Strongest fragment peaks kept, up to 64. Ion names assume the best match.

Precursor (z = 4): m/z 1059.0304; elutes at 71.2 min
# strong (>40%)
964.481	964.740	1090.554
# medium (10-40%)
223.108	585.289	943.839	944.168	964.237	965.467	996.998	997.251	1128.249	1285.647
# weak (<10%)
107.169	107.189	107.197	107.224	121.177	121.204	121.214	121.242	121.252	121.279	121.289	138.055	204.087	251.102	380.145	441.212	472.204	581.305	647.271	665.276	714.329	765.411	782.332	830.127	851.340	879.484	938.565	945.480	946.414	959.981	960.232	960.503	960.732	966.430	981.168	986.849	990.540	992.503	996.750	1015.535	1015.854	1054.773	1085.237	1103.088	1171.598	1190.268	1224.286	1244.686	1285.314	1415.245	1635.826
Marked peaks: 223.108 -> a2 | 251.102 -> b2 | 380.145 -> b3 | 441.212 -> internal-PQSQ | 472.204 -> internal-PSTGE | 585.289 -> internal-PSTGEI | 647.271 -> b6-H2O | 665.276 -> b6 | 830.127 -> y23^3 | 851.340 -> b8 | 938.565 -> y9 | 943.839 -> y26^3 | 944.168 -> y26^3 isotope | 946.414 -> b9-H2O | 964.237 -> y36^4 | 964.481 -> y36^4 isotope | 964.740 -> y36^4 2nd isotope | 990.540 -> y18^2 | 1015.535 -> y28^3 | 1054.773 -> p-NH3^4 | 1090.554 -> y30^3 | 1103.088 -> y20^2 | 1128.249 -> y31^3 | 1190.268 -> y33^3 | 1244.686 -> y23^2 | 1285.314 -> y36^3 | 1285.647 -> y36^3 isotope | 1415.245 -> y26^2
Peptide candidates:
1. SYEPSTGEIPQSQPEDPVSPKPPPTFMELEPKPTAPSIK (prob. 90%)
Molecular formula: C190H294N44O63S
Precursor error: +1.2 ppm
Bond coverage: 11 of 38
Source protein: Ankyrin 3 (Ank3, A0ABK0M8U1)
Position in protein: 2128-2166
Neutral mass: 4232.092 Da
Residues whose order the peaks leave open: S1-Y2, P4-T6, G7-E8, P10-Q11, S12-Q13, P14-D16, P17-S19, P20-K21, P22-E30, P31-K39

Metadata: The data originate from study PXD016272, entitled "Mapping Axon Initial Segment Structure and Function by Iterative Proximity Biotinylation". Derived from Rattus norvegicus. Sample details: strain: Sprague-Dawley; material: primary hippocampal neurons; extract: streptavidin pull-down of biotinylated proteins. Protease for the digest: trypsin. Note that fragmentation was by HCD.